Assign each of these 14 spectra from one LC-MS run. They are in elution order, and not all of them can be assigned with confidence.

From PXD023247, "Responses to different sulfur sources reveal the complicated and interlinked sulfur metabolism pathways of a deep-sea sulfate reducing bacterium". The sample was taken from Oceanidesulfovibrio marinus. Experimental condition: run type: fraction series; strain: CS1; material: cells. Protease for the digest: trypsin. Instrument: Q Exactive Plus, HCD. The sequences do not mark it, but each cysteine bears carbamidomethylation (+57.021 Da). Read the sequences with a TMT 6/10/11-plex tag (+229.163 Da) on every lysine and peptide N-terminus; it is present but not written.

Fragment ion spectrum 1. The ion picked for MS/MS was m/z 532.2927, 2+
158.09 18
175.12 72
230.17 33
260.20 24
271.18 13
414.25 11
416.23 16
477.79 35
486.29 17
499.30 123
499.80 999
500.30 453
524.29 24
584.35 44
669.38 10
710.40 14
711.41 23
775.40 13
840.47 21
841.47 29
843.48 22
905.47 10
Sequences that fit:
1. ADM(+15.99)VVGAR (confidence 0.50)
Peak annotations:
158.09	y1-NH3
175.12	y1
230.17	intact tag
416.23	b2
584.35	y6-CH4SO

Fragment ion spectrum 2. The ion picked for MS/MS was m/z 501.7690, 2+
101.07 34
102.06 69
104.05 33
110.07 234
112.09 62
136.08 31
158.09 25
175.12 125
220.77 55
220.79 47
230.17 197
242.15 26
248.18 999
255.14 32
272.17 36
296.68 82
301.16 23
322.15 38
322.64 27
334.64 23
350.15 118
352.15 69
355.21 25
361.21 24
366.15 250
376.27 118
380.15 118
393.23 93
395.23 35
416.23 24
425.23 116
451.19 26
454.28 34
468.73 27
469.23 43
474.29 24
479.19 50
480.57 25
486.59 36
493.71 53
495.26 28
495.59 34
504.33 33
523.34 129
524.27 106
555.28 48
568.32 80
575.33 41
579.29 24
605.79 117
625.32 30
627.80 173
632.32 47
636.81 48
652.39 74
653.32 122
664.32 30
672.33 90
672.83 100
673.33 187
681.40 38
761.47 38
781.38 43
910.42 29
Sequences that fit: none found

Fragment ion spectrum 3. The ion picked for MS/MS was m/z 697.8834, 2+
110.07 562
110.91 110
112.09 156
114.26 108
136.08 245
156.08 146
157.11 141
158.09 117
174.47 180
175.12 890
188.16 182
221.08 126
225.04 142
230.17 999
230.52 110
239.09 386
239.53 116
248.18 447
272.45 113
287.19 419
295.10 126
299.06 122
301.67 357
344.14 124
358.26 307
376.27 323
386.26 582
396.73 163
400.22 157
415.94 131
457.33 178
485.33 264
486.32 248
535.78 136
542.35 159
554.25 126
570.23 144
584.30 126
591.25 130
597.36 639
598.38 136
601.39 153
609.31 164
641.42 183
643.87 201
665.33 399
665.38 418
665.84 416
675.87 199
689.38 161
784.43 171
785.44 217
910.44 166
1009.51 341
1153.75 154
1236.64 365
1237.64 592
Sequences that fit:
1. GVVGVSTGNYGR (confidence 0.85)
Elemental formula: C57[13C]4H100N17[15N]O19 | Precursor error: +0.4 ppm
Peak annotations:
112.09	Imm-R-NH3
136.08	Imm-Y
157.11	y1-H2O
158.09	y1-NH3
175.12	y1
230.17	intact tag
287.19	b1
358.26	a2
386.26	b2
457.33	a3
485.33	b3
542.35	b4
641.42	b5
910.44	y9
1009.51	y10

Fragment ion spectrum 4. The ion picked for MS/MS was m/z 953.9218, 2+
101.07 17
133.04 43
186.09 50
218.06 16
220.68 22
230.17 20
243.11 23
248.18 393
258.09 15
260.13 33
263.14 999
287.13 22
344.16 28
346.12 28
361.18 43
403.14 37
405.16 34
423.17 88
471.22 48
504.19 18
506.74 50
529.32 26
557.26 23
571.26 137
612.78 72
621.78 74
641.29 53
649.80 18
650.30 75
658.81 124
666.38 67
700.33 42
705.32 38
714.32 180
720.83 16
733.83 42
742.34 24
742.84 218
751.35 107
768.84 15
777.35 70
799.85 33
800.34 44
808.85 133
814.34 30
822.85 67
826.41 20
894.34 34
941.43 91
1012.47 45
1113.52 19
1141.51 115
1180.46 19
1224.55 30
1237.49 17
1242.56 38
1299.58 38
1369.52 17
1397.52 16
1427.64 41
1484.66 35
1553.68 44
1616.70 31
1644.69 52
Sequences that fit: unidentified

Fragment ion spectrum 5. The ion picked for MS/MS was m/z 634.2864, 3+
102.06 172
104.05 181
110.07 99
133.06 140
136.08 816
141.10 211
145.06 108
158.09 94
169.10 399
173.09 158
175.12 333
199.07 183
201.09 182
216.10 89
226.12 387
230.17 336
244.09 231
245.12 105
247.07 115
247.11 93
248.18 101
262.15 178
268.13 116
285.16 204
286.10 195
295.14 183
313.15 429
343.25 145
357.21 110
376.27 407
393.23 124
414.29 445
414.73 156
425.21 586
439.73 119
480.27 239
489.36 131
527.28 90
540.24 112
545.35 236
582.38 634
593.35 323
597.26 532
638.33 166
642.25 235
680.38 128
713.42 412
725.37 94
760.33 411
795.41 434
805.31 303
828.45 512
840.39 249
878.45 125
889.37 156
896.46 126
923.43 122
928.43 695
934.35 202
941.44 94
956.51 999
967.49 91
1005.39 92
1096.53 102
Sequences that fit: unassigned

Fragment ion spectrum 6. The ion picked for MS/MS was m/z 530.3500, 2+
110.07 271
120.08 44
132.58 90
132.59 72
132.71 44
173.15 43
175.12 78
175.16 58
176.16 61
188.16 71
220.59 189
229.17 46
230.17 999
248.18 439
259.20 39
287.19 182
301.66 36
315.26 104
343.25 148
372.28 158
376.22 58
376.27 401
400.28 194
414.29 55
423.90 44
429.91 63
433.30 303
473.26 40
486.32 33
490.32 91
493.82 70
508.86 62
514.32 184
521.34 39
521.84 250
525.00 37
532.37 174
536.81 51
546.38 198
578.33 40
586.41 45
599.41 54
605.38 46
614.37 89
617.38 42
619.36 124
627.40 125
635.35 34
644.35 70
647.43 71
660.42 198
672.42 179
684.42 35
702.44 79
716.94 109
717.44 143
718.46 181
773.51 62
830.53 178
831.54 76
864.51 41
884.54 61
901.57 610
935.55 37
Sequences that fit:
1. AVGGLGK (confidence 0.35)
Peak annotations:
230.17	intact tag
372.28	a2
376.27	y1
400.28	b2
433.30	y2
486.32	a4
514.32	b4
521.34	precursor-H2O++
521.84	precursor-NH3++
546.38	y3
599.41	a5
627.40	b5
660.42	y5
684.42	b6

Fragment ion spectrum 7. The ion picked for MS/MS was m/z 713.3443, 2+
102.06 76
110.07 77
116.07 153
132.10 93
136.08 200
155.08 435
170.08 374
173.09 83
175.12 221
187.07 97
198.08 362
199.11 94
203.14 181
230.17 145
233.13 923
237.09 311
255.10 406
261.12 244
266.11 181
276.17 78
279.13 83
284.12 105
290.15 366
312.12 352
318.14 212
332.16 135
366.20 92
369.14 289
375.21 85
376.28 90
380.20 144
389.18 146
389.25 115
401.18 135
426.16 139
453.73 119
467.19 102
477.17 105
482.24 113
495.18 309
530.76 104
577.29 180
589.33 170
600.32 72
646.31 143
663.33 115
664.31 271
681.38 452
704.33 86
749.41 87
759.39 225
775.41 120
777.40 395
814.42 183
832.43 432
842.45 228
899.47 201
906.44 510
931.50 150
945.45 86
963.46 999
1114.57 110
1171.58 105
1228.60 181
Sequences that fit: no peptide assigned

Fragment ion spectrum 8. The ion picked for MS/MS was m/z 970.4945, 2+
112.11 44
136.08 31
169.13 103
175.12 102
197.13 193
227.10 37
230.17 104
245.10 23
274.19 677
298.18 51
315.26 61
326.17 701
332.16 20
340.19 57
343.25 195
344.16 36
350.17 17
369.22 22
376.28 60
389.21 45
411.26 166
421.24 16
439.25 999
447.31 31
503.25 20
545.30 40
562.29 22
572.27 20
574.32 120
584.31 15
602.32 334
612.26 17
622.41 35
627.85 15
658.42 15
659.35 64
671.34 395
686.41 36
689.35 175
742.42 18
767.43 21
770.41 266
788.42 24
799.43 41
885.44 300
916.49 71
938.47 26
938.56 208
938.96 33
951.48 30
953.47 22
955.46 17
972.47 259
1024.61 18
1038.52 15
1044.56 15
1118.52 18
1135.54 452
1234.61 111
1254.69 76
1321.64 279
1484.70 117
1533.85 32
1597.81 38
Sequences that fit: not identified

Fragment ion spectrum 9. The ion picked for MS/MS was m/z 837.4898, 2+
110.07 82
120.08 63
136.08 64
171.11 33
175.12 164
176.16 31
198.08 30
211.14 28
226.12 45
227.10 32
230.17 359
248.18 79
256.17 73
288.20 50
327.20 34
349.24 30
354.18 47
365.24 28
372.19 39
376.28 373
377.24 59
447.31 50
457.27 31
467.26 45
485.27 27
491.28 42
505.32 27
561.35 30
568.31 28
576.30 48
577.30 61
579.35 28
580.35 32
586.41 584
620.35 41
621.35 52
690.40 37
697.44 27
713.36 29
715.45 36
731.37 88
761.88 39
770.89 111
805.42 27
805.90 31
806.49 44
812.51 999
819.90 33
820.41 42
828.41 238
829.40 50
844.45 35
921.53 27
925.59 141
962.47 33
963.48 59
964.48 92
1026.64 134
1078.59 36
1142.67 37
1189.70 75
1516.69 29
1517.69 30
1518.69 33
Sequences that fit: unassigned

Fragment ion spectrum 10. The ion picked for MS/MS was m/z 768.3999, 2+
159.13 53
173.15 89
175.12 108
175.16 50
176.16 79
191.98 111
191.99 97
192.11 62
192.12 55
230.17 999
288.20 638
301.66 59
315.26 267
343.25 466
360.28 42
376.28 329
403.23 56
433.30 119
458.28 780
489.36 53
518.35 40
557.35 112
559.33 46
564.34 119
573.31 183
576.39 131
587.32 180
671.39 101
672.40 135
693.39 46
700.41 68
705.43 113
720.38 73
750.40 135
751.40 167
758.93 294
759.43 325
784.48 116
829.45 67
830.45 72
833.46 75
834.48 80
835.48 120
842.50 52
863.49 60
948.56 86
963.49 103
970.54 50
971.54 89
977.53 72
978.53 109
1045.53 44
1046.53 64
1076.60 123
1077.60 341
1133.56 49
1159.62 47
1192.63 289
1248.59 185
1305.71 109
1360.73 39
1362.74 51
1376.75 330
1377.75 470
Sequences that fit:
1. LDDFIGQDDLR (confidence 0.95)
Elemental formula: C64[13C]4H107N16[15N]O23 | Precursor error: +1.4 ppm | From protein: Holliday junction branch migration complex subunit RuvB (ruvB, A0A6P1ZI36)
Peak annotations:
175.12	y1
230.17	intact tag
288.20	y2
315.26	a1
343.25	b1
403.23	y3
458.28	b2
573.31	b3
720.38	b4
833.46	b5
963.49	y8
1133.56	b8
1248.59	b9
Further peaks fit a co-eluting peptide: IDEIEESLK/2 at m/z 767.44, with y1 376.28, y2 489.36, y3 576.39, b3 587.32, b4 700.41, y4 705.43, b5 829.45, y5 834.48, b7 1045.53, y7 1076.60

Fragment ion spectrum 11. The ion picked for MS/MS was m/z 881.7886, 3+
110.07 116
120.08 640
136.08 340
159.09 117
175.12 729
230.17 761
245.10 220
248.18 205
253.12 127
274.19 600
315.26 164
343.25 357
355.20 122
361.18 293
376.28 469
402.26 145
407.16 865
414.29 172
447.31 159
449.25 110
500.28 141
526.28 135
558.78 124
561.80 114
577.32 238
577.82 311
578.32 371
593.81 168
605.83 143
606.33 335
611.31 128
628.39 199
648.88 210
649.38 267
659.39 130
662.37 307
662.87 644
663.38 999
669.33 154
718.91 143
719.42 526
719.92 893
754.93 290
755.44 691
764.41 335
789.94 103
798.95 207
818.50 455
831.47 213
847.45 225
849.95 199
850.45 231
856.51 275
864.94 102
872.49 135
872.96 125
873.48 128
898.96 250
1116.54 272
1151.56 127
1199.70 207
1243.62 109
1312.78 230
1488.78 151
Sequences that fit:
1. LYFFDRDVLEPGDTALCQVR (confidence 0.75)
Peak annotations:
120.08	Imm-F
136.08	Imm-Y
175.12	y1
230.17	intact tag
274.19	y2
315.26	a1
343.25	b1
558.78	y10++
593.81	b7++
764.41	b10++
847.45	y7
864.94	y15++
898.96	b13++
1116.54	y10

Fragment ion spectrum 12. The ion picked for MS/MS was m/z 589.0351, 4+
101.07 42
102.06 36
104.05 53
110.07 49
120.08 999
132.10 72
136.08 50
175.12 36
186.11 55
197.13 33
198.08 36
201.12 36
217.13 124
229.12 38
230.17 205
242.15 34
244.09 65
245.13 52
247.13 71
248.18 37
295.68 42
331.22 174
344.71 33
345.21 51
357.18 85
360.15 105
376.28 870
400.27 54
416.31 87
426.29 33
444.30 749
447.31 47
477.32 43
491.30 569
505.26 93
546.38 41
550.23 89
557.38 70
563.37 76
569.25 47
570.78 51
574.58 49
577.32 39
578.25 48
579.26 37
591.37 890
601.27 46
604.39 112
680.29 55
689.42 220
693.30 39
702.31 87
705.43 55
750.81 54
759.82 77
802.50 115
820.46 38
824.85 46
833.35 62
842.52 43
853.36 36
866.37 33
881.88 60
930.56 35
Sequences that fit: no peptide assigned

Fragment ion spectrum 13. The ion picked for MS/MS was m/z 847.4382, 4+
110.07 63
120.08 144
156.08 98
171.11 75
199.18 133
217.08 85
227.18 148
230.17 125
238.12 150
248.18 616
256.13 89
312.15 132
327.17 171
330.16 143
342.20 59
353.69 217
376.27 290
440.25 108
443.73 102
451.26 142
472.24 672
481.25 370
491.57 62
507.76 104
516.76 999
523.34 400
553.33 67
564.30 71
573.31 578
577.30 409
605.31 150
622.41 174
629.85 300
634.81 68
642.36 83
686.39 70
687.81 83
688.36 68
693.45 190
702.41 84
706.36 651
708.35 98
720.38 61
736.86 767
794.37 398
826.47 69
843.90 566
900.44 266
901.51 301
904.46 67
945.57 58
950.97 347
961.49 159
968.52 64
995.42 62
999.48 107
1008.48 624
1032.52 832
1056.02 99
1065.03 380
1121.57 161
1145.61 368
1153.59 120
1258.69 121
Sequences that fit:
1. EVFDM(+15.99)SGFDTIIPIHSCVDDAVAVFK (confidence 0.60)
Peak annotations:
110.07	Imm-H
120.08	Imm-F
230.17	intact tag
376.27	y1
523.34	y2
622.41	y3
693.45	y4
720.38	b4

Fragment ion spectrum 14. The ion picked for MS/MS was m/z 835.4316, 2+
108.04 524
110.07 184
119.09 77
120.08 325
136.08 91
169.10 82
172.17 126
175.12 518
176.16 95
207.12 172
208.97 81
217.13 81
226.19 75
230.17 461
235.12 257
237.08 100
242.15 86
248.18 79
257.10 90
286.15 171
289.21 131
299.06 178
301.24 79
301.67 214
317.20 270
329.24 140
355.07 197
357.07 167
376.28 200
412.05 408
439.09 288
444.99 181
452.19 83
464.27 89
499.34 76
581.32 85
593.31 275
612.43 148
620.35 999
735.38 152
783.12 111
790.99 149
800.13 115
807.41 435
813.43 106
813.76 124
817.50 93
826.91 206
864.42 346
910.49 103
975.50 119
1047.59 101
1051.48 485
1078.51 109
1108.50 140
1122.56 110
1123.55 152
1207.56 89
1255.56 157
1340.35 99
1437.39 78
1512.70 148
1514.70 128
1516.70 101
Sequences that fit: unassigned
Some peaks fit a peptide that may have been co-isolated: SFEVDEDGFLQR/2 at m/z 835.91, with y1 175.12, b2 464.27, b3 593.31, y5 620.35, y6 735.38, b5 807.41, y7 864.42, b7 1051.48, b8 1108.50, y10 1207.56, b9 1255.56